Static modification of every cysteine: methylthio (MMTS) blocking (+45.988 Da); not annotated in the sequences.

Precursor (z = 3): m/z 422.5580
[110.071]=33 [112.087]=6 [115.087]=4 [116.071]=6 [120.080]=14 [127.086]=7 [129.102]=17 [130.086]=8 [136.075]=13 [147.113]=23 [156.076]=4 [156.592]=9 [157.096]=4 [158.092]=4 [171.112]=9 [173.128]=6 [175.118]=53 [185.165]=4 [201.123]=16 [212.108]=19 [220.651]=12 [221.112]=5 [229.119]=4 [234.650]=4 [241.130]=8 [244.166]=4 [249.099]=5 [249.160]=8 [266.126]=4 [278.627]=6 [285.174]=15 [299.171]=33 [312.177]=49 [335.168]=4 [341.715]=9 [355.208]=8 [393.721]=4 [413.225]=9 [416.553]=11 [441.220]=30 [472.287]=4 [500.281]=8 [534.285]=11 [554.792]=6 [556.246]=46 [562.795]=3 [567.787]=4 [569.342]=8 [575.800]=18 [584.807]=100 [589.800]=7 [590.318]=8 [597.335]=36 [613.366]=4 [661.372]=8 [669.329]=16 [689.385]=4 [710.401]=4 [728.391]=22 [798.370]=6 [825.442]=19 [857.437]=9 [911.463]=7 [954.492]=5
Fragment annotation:
* 175.118 = y1
* 312.177 = y2
* 156.592 = y2^2+
* 441.220 = y3
* 221.112 = y3^2+
* 556.246 = y4
* 278.627 = y4^2+
* 669.329 = y5
* 335.168 = y5^2+
* 798.370 = y6
* 911.463 = y7
* 534.285 = y8^2+
* 584.807 = y9^2+
* 355.208 = b3
* 234.650 = b4^2+
* 597.335 = b5
* 299.171 = b5^2+
* 825.442 = b7
* 413.225 = b7^2+
* 954.492 = b8
* 158.092 = y1-NH3
* 212.108 = y3-H2O^2+
* 575.800 = y9-H2O^2+
* 171.112 = a2
* 569.342 = a5
* 416.553 = precursor-H2O^3+
* 201.123 = LD-CO internal
* 229.119 = LD internal
* 500.281 = TRIE internal
* 110.071 = H immonium
* 112.087 = R-NH3 immonium
Possible peptides:
1) PTRIELDEHR	very strong
Formula: C53H88N18O18; Theoretical neutral mass: 1264.6524 Da; Precursor error: -0.2 ppm; Intensity explained: 69%; Bonds covered: 9 of 9; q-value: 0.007; Observed mass: 1264.652 Da; Termini: one end was not made by the enzyme; Residues whose order the peaks leave open: none

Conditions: The proteins underwent trypsin digestion. Mass spectrometer Orbitrap Exploris 480, fragmentation HCD.